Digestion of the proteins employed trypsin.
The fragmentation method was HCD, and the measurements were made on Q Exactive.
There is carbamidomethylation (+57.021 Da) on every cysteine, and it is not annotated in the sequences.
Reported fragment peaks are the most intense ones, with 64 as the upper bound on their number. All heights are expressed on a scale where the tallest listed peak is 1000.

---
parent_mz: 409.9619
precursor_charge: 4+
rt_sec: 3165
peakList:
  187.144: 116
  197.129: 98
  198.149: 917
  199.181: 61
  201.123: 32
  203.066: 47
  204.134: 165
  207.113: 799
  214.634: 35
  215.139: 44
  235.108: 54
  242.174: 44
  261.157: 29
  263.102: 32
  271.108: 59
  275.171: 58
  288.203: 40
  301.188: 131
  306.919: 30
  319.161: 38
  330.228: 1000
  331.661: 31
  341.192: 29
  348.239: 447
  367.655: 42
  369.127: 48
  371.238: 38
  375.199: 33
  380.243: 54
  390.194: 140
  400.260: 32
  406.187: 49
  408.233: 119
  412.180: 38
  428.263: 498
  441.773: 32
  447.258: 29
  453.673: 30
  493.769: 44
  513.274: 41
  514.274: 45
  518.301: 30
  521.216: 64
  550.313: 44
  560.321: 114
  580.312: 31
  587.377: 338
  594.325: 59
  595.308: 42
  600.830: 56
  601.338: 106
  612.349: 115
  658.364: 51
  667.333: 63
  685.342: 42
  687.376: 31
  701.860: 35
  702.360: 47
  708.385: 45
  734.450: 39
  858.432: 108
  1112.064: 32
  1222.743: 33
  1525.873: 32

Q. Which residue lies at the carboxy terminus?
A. Lysine, symbol K.

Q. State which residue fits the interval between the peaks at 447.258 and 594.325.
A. With a residue mass of 147.068, phenylalanine (F) matches the gap of 147.067.

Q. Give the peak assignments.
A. 204.134 -> y2, 319.161 -> y3, 447.258 -> y4, 594.325 -> y5, 858.432 -> y7, 493.769 -> y8++, 550.313 -> y9++, 600.830 -> y10++, 701.860 -> y12++, 235.108 -> b2, 390.194 -> b7++, 207.113 -> a2, 702.360 -> y12++ isotope

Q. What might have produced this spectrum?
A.
1) SFSDTLKTYFKDGK - almost certain

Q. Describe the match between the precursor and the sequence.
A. Calculation gives m/z 409.9609, hence an error of +2.5 ppm.